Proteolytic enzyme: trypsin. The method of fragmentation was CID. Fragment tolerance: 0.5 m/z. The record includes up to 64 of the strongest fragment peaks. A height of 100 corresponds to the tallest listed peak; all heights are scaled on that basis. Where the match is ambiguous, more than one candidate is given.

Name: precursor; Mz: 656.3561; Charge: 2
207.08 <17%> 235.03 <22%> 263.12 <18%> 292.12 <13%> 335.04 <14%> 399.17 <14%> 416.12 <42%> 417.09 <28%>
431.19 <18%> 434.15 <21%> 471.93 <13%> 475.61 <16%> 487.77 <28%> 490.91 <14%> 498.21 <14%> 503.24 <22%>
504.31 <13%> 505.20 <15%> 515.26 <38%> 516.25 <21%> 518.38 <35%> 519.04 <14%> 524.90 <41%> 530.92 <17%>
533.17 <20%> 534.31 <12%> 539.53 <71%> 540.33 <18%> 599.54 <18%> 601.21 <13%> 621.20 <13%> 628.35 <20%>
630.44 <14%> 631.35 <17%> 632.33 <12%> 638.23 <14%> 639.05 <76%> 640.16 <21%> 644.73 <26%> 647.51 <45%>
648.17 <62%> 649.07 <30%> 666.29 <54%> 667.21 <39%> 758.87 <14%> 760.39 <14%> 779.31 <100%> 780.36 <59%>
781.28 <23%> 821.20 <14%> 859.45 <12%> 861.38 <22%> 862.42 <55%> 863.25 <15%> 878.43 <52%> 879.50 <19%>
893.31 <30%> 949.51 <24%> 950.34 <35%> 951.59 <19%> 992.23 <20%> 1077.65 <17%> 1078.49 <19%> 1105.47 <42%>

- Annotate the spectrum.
  503.24 (y(4)+), 666.29 (y(5)+ +Y), 779.31 (y(6)+ +I), 878.43 (y(7)+ +V), 949.51 (y(8)+ +A), 1077.65 (y(10)+ +GA), 539.53 (y(10)++), 235.03 (b(2)+ +SF), 292.12 (b(3)+ +G), 434.15 (b(5)+ +AA), 533.17 (b(6)+ +V), 861.38 (y(7)-NH3+), 416.12 (b(5)-H2O+), 628.35 (b(7)-H2O+), 207.08 (a(2)+), 335.04 (a(4)+), 505.20 (a(6)+), 647.51 (p-H2O++), 780.36 (y(6)+ M+1), 879.50 (y(7)+ M+1)

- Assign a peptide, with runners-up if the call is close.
  SFGAAVIYNNKK [very strong, 99%]

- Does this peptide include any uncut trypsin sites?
  Total missed: 1 (after K11).

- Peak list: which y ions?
  y4, y5, y6, y7, y8 and y10.

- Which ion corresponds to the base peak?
  Peak m/z 779.31 -> y(6)+: the last 6 residues (IYNNKK), charge 1+.